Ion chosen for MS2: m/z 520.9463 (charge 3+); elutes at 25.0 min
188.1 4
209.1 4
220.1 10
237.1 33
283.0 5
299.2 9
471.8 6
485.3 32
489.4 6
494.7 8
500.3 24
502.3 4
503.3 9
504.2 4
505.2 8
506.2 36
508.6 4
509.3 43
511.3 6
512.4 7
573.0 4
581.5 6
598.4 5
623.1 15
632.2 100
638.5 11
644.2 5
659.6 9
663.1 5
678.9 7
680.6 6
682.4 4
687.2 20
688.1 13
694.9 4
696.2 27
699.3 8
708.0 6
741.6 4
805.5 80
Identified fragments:
299.2 → b2
598.4 → y5
623.1 → y10-H2O++
632.2 → y10++
696.2 → y11++
699.3 → b11-H2O++ or b11-NH3++
708.0 → b11++
Candidate: [Carbamidomethyl]-LQTC[Carbamidomethyl]C[Carbamidomethyl]DKPLLKK (confidence 85%)
Explained intensity: 28%
Bonds covered: 4 of 11
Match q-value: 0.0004
From protein: Albumin (Alb, P07724)
Residues: 299-310
Taxon: Mus musculus

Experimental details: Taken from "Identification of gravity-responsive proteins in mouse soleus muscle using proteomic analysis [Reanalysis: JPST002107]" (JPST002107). The specimen is from Mus musculus. Recorded for this sample: strain: C57BL/6J; material: soleus muscle; treatment: hypergravity. Digestion was done with trypsin. Instrument | LTQ Orbitrap Elite. MS2 resolution: low (0.5 m/z tolerance).